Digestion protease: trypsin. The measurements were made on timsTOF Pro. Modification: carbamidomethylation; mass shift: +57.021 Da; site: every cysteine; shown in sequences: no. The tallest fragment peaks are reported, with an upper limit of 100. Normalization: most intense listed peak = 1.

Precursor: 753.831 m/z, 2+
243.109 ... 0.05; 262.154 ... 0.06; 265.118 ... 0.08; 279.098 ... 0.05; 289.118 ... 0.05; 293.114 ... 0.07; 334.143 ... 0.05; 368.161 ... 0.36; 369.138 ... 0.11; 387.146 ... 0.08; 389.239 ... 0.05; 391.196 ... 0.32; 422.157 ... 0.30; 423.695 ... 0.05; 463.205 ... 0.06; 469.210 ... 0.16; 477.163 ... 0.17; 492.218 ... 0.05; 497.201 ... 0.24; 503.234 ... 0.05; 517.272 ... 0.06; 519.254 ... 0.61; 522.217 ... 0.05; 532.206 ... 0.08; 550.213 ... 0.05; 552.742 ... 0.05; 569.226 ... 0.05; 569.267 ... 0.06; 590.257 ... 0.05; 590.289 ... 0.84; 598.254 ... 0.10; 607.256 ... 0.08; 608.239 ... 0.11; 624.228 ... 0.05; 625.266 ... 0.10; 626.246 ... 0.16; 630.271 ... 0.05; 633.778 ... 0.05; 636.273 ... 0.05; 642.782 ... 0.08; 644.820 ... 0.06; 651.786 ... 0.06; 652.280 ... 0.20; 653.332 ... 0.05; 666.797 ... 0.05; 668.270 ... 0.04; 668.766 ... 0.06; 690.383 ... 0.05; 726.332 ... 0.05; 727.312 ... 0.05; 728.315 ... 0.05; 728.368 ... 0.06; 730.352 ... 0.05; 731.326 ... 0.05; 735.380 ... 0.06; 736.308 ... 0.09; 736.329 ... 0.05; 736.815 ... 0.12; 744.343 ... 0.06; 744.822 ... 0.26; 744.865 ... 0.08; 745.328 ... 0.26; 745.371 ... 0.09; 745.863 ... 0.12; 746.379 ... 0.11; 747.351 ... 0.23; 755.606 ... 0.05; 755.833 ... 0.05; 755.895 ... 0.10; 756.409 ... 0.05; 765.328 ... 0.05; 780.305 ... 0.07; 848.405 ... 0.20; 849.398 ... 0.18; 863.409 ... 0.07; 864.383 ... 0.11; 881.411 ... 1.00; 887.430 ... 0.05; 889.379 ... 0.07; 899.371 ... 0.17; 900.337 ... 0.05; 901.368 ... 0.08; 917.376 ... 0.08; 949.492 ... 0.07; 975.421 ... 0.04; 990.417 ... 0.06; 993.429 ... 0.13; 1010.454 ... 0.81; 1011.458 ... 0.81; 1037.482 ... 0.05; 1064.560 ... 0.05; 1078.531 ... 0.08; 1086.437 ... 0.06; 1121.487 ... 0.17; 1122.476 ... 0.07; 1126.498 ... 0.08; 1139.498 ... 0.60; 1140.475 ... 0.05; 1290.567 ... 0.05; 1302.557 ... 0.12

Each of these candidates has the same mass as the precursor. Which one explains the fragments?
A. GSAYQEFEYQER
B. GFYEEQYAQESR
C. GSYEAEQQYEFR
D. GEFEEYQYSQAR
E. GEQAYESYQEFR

Choice B, GFYEEQYAQESR.

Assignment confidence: very strong
Matched peaks:
262.154  y(2)
391.196  y(3)
519.254  y(4)
590.289  y(5)
881.411  y(7)
1010.454  y(8)
1139.498  y(9)
1302.557  y(10)
651.786  y(10)^2
368.161  b(3)
497.201  b(4)
626.246  b(5)
917.376  b(7)
736.329  y(6)-NH3
863.409  y(7)-H2O
864.383  y(7)-NH3
993.429  y(8)-NH3
1121.487  y(9)-H2O
1122.476  y(9)-NH3
642.782  y(10)-H2O^2
608.239  b(5)-H2O
900.337  b(7)-NH3
469.210  a(4)
598.254  a(5)
889.379  a(7)
744.822  parent-H2O^2
265.118  YE-CO internal
293.114  YE internal
422.157  YEE internal
550.213  YEEQ internal
569.226  FYEE internal
745.328  parent-H2O^2 iso1
1011.458  y(8) iso1